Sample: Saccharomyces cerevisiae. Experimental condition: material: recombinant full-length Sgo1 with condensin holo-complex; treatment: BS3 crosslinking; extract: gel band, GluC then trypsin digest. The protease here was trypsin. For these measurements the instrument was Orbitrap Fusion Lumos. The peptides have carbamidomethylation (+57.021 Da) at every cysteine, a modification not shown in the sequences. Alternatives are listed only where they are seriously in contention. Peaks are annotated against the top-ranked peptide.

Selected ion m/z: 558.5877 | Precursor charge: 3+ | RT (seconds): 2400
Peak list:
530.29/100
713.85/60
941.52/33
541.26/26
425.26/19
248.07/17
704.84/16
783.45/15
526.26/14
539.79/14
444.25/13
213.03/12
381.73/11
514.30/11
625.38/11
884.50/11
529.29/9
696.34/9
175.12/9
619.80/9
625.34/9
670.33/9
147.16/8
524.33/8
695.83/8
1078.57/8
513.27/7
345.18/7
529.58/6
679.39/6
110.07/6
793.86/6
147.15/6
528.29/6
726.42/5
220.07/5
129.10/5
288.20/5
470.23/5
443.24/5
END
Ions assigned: {"110.07": "imm H", "175.12": "y(1)", "220.07": "a(2)", "248.07": "b(2)", "288.20": "y(2)", "425.26": "y(3)", "524.33": "y(4)", "529.58": "y(14)^3+", "539.79": "y(10)^2+", "619.80": "y(11)^2+", "625.38": "y(5)", "670.33": "y(12)^2+", "704.84": "y(13)-18^2+", "713.85": "y(13)^2+", "726.42": "y(6)", "783.45": "y(7)", "793.86": "y(14)^2+", "884.50": "y(8)", "941.52": "y(9)", "1078.57": "y(10)"}
Putative peptide: SCSTCHGTGTTVHIR - almost certain, 99%
Modifications: only the fixed ones
Calculated mass: 1672.7410 Da
Precursor neutral mass: 1672.741 Da
Specificity: one end was not made by the enzyme